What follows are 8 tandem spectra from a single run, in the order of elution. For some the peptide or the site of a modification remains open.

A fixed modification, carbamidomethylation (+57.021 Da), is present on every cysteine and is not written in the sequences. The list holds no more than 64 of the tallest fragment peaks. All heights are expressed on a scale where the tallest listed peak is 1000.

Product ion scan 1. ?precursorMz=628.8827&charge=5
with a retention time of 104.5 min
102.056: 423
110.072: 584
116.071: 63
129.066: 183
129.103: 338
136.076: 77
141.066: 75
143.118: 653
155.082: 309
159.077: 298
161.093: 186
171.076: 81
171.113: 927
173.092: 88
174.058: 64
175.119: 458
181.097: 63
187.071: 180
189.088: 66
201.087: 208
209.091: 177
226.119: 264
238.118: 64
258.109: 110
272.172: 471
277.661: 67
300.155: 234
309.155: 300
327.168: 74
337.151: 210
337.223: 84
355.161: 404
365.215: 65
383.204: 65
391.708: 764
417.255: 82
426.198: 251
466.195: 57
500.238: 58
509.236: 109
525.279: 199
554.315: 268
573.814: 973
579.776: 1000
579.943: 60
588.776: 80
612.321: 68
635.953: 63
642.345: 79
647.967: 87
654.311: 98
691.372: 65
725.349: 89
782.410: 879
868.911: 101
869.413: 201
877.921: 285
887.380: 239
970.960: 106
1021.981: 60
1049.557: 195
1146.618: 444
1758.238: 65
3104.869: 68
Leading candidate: VAEPGAEATSSTGEES(+79.97)GSEHPPAVPMHNKR via the M+1 peak
Confidence in the match: 65%
Other candidates: VAEPGAEATSSTGEESGS(+79.97)EHPPAVPMHNKR via the M+1 peak - 25%
The site of the modification is ambiguous.
Ions assigned under the best match:
mz,ion
573.814,y(10) 2+
171.113,b(2)
782.410,y(6)
391.708,y(6) 2+
143.118,a(2)
110.072,imm(H)
175.119,y(1)
1146.618,y(10)
102.056,imm(E)
355.161,internal AEPG
155.082,internal PG
159.077,internal TG
877.921,y(16)-H3PO4 2+
554.315,y(4)
226.119,internal PGA
426.198,internal PGAEA
300.155,b(3)
201.087,internal AE
1049.557,y(9)
161.093,internal TS-CO
129.066,internal GA
187.071,internal GE
258.109,internal GAE
970.960,y(18)-H3PO4 2+
654.311,b(7)
725.349,b(8)
173.092,internal AT
417.255,y(3)
171.076,internal TS-H2O
642.345,y(11) 2+
141.066,internal TG-H2O
277.661,y(4) 2+
189.088,internal TS
365.215,internal PPAV

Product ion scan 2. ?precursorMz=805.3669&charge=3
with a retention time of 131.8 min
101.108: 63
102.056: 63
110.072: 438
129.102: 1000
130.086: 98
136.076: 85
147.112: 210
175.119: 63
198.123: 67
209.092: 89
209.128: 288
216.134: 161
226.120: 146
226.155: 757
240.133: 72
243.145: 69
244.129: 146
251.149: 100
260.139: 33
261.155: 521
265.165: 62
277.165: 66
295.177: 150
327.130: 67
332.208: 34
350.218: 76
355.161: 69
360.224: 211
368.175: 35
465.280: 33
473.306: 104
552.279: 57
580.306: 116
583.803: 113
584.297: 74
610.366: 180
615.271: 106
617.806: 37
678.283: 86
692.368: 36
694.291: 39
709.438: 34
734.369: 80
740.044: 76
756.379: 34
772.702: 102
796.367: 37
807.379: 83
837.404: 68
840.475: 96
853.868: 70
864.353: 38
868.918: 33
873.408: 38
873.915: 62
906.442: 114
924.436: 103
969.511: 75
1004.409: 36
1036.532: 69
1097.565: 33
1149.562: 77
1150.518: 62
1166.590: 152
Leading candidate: KPS(+79.97)GLN(+0.98)GEAS(+79.97)KSQEMVHLVNK
Confidence in the match: 90%
Other candidates: none
Theoretical neutral mass: 2413.0750 Da
Error: +1.6 ppm
Intensity explained: 76%
Ions assigned:
mz,ion
129.102,y(1)-H2O
226.155,b(2)
261.155,y(2)
110.072,imm(H)
209.128,b(2)-NH3
360.224,y(3)
147.112,y(1)
610.366,y(5)
216.134,internal KS
1166.590,y(10)-H2O
295.177,b(3)-H3PO4
244.129,y(2)-NH3
580.306,b(6)-H3PO4
583.803,y(10)-H2O 2+
473.306,y(4)
772.702,precursor-H3PO4 3+
251.149,internal HL
130.086,y(1)-NH3
840.475,y(7)
678.283,b(6)
350.218,internal VHL
969.511,y(8)
584.297,y(10)-NH3 2+
853.868,b(16)-H3PO4 2+
243.145,y(2)-H2O
837.404,b(9)-H3PO4
198.123,internal KS-H2O
101.108,a(1)
102.056,imm(E)
864.353,b(8)
1004.409,b(10)-H3PO4
368.175,internal MVH
709.438,y(6)
465.280,b(5)-H3PO4
868.918,y(15) 2+
1097.565,y(9)

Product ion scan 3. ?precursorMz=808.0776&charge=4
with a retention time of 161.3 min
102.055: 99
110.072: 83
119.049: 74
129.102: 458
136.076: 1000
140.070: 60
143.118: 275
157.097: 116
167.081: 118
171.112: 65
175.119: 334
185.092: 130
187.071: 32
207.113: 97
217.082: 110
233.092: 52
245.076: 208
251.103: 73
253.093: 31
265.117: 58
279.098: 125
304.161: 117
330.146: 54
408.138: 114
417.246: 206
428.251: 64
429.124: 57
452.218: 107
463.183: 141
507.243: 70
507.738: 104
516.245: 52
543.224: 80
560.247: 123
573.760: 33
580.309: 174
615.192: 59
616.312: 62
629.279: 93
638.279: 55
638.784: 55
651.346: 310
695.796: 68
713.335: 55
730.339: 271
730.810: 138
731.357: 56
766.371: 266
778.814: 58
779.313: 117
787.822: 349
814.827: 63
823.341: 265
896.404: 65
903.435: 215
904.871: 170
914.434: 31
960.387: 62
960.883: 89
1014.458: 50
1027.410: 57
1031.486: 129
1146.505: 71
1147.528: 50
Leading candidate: GLKEGMNPSYDEYADS(+79.97)DEDQHDAYLER via the M+2 peak
Confidence in the match: 99%
Other candidates: none
Theoretical neutral mass: 3226.2710 Da
Intensity explained: 75%
Ions assigned:
mz,ion
136.076,imm(Y)
787.822,y(13)-H3PO4 2+
175.119,y(1)
651.346,y(5)
143.118,a(2)
766.371,y(6)
823.341,y(14)-H3PO4 2+
903.435,y(7)
245.076,internal DE
417.246,y(3)
580.309,y(4)
904.871,y(15)-H3PO4 2+
463.183,internal PSYD
185.092,internal PS
1031.486,y(8)
279.098,internal YD
167.081,internal PS-H2O
304.161,y(2)
157.097,internal PS-CO
408.138,internal YDE
217.082,internal DE-CO
452.218,y(7) 2+
507.738,y(8)-NH3 2+
102.055,imm(E)
629.279,y(10)-H2O 2+
110.072,imm(H)
251.103,internal SY
1146.505,y(9)
507.243,y(8)-H2O 2+
695.796,y(11) 2+
171.112,b(2)
428.251,b(4)
616.312,b(6)
638.784,y(10) 2+ M+1
713.335,b(7)-NH3
638.279,y(10) 2+
233.092,internal SY-H2O
516.245,y(8) 2+
1014.458,y(8)-NH3
573.760,y(9) 2+
187.071,internal EG
253.093,internal HD
914.434,b(9)

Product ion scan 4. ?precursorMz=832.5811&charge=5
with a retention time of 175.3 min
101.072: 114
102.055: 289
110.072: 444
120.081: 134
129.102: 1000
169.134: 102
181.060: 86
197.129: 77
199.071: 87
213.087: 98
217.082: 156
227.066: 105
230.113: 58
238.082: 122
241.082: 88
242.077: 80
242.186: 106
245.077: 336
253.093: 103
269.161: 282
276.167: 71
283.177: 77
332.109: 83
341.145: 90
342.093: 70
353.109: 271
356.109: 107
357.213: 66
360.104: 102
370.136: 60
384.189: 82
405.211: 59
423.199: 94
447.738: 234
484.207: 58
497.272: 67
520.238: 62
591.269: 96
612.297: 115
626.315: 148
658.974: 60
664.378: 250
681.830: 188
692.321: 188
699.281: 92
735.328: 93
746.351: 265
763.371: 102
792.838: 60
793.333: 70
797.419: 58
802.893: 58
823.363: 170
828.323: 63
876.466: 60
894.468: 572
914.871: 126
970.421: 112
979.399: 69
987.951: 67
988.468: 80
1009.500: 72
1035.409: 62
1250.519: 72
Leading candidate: KPSGLNGEASKSQEMVHLVNKESSET(+79.97)PDQFMTADETR via the M+1 peak
Confidence in the match: 20%
Other candidates: KPS(+79.97)GLN(+0.98)GEASKSQEMVHLVNKESSETPDQFMTADETR - 15%; another sequence or form - 65%
Ions assigned under the best match:
mz,ion
110.072,imm(H)
102.055,imm(E)
692.321,y(6)
823.363,y(7)
120.081,imm(F)
101.072,imm(Q)
970.421,y(8)
591.269,y(5)
276.167,y(2)
793.333,y(20) 3+
520.238,y(4)
405.211,y(3)

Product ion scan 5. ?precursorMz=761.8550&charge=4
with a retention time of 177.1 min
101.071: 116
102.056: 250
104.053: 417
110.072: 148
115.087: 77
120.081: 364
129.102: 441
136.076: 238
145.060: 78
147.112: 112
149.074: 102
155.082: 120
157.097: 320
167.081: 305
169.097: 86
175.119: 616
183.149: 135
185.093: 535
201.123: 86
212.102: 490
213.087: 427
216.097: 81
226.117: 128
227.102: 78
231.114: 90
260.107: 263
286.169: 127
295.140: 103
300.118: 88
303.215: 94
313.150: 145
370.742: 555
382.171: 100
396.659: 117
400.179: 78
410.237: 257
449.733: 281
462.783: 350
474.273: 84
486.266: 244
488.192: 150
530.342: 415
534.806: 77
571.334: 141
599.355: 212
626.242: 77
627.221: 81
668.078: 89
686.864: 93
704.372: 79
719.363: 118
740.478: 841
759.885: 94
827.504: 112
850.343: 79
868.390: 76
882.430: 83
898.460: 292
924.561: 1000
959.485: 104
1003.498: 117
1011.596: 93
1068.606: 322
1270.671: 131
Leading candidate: MQNNSS(+79.97)PSISPNTSFTSDGSPSPLGGIKR via the M+1 peak
Confidence in the match: 35%
Other candidates: MQNNSSPSIS(+79.97)PNTSFTSDGSPSPLGGIKR via the M+1 peak - 35%; MQNNSSPS(+79.97)ISPNTSFTSDGSPSPLGGIKR via the M+1 peak - 10%; MQNNS(+79.97)SPSISPNTSFTSDGSPSPLGGIKR via the M+1 peak - 5%
The site of the modification is ambiguous.
Ions assigned under the best match:
mz,ion
924.561,y(9)
740.478,y(7)
175.119,y(1)
370.742,y(7) 2+
185.093,internal PS
212.102,internal PN
104.053,imm(M)
530.342,y(5)
120.081,imm(F)
462.783,y(9) 2+
1068.606,y(11)
157.097,internal PS-CO
167.081,internal PS-H2O
260.107,b(2)
488.192,b(4)
313.150,internal PNT
1270.671,y(13)
101.071,imm(Q)
827.504,y(8)
959.485,y(19) 2+
295.140,internal PNT-H2O
303.215,y(2)
759.885,y(15) 2+
1011.596,y(10)
201.123,internal SI
216.097,internal NT
145.060,internal GS
400.179,internal SPNT
534.806,y(11) 2+

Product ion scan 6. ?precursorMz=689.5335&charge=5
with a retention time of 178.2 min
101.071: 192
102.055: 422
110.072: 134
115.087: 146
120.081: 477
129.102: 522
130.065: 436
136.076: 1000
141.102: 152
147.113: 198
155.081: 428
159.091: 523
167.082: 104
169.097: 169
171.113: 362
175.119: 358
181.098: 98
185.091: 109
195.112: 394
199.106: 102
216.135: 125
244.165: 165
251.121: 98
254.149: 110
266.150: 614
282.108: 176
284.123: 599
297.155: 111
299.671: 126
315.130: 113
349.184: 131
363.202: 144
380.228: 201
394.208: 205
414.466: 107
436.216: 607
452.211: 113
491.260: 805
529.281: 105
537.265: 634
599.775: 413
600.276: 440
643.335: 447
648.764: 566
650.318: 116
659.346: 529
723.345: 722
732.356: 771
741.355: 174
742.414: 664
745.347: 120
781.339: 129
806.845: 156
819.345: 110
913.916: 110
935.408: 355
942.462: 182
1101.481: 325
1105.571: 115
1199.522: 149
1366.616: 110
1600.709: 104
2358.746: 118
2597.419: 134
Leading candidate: SKEAAVGVPPPAQPAPGEPTPPAPPS(+79.97)PDWTSSSR via the M+1 peak
Confidence in the match: 90%
Other candidates: none
Theoretical neutral mass: 3441.6242 Da
Intensity explained: 58%
Ions assigned:
mz,ion
491.260,internal PPPAQ
732.356,y(14)-H3PO4 2+
723.345,y(6)
742.414,b(8)
537.265,y(5)
266.150,internal PPA
436.216,y(4)
284.123,internal PGE
648.764,y(11) 2+
159.091,imm(W)
643.335,b(7)
600.276,y(11)-H3PO4 2+ M+1
102.055,imm(E)
599.775,y(11)-H3PO4 2+
175.119,y(1)
935.408,y(8)
1101.481,y(10)-H3PO4
394.208,internal PPAQ
101.071,imm(Q)
363.202,internal PPPA
349.184,y(3)
781.339,y(14) 2+
216.135,b(2)
452.211,internal PAPGE
297.155,internal PAQ
1366.616,y(13)-H3PO4
254.149,internal GVP
199.106,b(2)-NH3

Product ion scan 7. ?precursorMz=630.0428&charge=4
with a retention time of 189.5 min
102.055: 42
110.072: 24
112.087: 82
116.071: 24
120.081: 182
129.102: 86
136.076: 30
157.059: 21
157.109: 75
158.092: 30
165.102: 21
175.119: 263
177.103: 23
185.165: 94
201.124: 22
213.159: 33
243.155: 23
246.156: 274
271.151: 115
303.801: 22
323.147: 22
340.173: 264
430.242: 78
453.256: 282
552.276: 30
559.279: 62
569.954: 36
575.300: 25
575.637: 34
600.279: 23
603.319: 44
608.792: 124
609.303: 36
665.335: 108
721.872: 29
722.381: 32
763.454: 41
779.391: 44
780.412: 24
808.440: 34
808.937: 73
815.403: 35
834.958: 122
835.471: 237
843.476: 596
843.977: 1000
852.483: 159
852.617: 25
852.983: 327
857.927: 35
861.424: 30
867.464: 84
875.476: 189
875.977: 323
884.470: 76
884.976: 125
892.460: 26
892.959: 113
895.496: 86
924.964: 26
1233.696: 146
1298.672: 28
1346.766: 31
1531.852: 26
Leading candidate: AKS(+79.97)MEGFQDLLNMRPDQSNVR via the M+1 peak
Confidence in the match: 90%
Other candidates: none
Theoretical neutral mass: 2515.1349 Da
Intensity explained: 16%
Ions assigned:
mz,ion
175.119,y(1)
120.081,imm(F)
608.792,y(10) 2+
665.335,y(11) 2+
112.087,imm(R-NH3)
157.109,y(1)-H2O
779.391,y(13) 2+
603.319,y(5)
102.055,imm(E)
815.403,y(7)
158.092,y(1)-NH3
721.872,y(12) 2+
600.279,b(15) 3+

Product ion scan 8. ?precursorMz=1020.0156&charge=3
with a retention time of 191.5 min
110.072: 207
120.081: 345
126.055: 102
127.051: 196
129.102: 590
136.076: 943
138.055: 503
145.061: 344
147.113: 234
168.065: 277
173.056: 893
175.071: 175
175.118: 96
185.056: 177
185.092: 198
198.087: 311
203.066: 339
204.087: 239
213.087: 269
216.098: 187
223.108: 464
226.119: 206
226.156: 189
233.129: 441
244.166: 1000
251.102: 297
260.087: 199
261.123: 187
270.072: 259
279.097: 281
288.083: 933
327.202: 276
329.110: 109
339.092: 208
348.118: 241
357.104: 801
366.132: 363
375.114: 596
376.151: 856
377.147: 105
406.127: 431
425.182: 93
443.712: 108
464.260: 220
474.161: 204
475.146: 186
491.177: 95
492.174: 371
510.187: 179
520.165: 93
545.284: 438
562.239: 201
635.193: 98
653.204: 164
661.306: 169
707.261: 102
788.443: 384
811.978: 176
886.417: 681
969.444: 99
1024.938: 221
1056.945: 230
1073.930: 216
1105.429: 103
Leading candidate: DGDSYDPYDFS(+79.97)DT(+79.97)EEEM(+15.99)PQVHT(+79.97)PK
Confidence in the match: 35%
Other candidates: DGDSYDPY(+79.97)DFS(+79.97)DTEEEM(+15.99)PQVHT(+79.97)PK - 30%; DGDSYDPY(+79.97)DFSDT(+79.97)EEEM(+15.99)PQVHT(+79.97)PK - 20%; another sequence or form - 15%
The site of the modification is ambiguous.
Ions assigned under the best match:
mz,ion
244.166,y(2)
136.076,imm(Y)
288.083,b(3)
173.056,b(2)
376.151,internal YDP
357.104,b(4)-H2O
886.417,y(7)
375.114,b(4)
129.102,y(1)-H2O
223.108,internal SY-CO
233.129,internal PY-CO
406.127,internal EEM(+15.99)
788.443,y(7)-H3PO4
366.132,internal DSY
120.081,imm(F)
145.061,a(2)
203.066,internal DS
251.102,internal SY
279.097,internal YD
327.202,y(3)-H3PO4
213.087,internal DP
270.072,b(3)-H2O
348.118,internal DSY-H2O
204.087,y(3)-H2O 2+
147.113,y(1)
464.260,y(4)-H3PO4
110.072,imm(H)
226.119,internal PQ
562.239,y(4)
260.087,a(3)
185.092,internal DP-CO
226.156,y(2)-H2O
261.123,internal PY
185.056,internal DS-H2O
175.071,internal DS-CO
661.306,y(5)
653.204,b(6)
443.712,y(7) 2+
635.193,b(6)-H2O
491.177,internal DPYD
425.182,y(3)
520.165,b(5)-H2O

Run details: The analysed material came from Homo sapiens. Digestion was done with trypsin. MS2 spectra: HCD, acquired on Q Exactive Plus.